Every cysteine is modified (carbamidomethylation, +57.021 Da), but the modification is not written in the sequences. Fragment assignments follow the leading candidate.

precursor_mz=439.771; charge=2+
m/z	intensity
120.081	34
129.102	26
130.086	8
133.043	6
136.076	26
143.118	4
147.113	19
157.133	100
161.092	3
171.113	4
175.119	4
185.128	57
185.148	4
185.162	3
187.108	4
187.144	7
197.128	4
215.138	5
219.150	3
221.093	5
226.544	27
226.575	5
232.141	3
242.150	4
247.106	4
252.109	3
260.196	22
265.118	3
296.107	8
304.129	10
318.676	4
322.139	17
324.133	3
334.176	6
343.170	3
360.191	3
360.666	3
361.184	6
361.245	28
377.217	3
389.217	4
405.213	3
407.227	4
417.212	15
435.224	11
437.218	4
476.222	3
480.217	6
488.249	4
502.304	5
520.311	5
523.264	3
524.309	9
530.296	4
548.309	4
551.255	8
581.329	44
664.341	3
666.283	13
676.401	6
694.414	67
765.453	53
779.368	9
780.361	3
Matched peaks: 147.113 y1; 260.196 y2; 361.245 y3; 524.309 y4; 581.329 y5; 694.414 y6; 765.453 y7; 185.128 b2; 129.102 y1-H2O; 130.086 y1-NH3; 676.401 y6-H2O; 157.133 a2; 143.118 internal-LG-CO; 171.113 internal-LG; 187.144 internal-TL-CO; 197.128 internal-TL-H2O; 215.138 internal-TL; 221.093 internal-GY; 242.150 internal-ALG; 247.106 internal-YT-H2O; 265.118 internal-YT; 304.129 internal-GYT-H2O; 322.139 internal-GYT; 334.176 internal-LGY; 405.213 internal-ALGY; 435.224 internal-LGYT; 136.076 immonium Y
Ranked matches:
* LALGYTLK [0.99]
Modified residues: none; Molecular formula: C42H71N9O11; Backbone bonds with an ion: 7 of 7; Source protein: Periplasmic component of amino acid ABC-type transporter/signal transduction system (Ferpe_1931, H9UEN7); Taxon: Fervidobacterium pennivorans; Specificity: one end was not made by the enzyme; Residues whose order the peaks leave open: none

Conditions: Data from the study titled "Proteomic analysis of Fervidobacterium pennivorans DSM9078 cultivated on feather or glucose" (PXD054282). Source species: Fervidobacterium pennivorans DSM 9078. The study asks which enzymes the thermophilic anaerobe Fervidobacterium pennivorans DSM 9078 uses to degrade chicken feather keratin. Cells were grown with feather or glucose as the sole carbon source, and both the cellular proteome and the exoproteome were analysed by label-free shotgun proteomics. Sample details: strain: DSM 9078; genome: CP003260. The digestion used trypsin. The spectra were recorded on Orbitrap Exploris 480.